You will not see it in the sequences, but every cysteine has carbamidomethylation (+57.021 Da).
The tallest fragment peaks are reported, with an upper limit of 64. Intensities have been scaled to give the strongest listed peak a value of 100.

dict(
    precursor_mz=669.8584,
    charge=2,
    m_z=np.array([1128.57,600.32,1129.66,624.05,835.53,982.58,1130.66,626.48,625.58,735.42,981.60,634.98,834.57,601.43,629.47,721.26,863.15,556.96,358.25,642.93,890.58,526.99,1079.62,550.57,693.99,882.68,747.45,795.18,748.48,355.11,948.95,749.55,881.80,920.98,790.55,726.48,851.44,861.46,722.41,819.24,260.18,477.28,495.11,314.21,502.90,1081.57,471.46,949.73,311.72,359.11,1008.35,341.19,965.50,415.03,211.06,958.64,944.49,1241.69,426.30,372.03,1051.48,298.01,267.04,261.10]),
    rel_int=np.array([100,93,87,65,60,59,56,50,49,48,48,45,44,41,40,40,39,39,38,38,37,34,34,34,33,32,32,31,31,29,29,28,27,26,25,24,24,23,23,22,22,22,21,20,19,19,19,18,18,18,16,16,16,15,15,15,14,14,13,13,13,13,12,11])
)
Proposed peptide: PLFFSFPQDIK - 0.50 or PLFFSFPQDLK - 0.50
Measured neutral mass: 1337.702 Da
Matched peaks for the first candidate: {"211.06": "b2", "260.18": "y2", "358.25": "b3", "477.28": "a4", "600.32": "y5", "601.43": "y5 isotope", "747.45": "y6", "834.57": "y7", "981.60": "y8", "1079.62": "b9", "1128.57": "y9", "1129.66": "y9 isotope", "1241.69": "y10"}

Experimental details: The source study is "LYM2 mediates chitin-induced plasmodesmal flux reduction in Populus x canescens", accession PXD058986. The analysed material came from Populus tremula x Populus alba. The study asks whether poplar LYM2 paralogs and PcLYM2-2 splice variants are made as proteins and bind chitin. Leaf protein extracts of soil-grown grey poplar were enriched on chitin magnetic beads, and the pull-downs were separated by SDS-PAGE, digested in-gel and analysed by LC-MS/MS; there is no control group. Sample conditions: strain: INRA 717-1B4; material: leaf; extract: chitin bead affinity pull-down, SDS-PAGE gel slice in-gel tryptic digest. The proteins underwent trypsin digestion. The mass spectrometer used for acquisition was LTQ Orbitrap Velos. Fragments were measured at unit resolution, so match them within 0.5 m/z.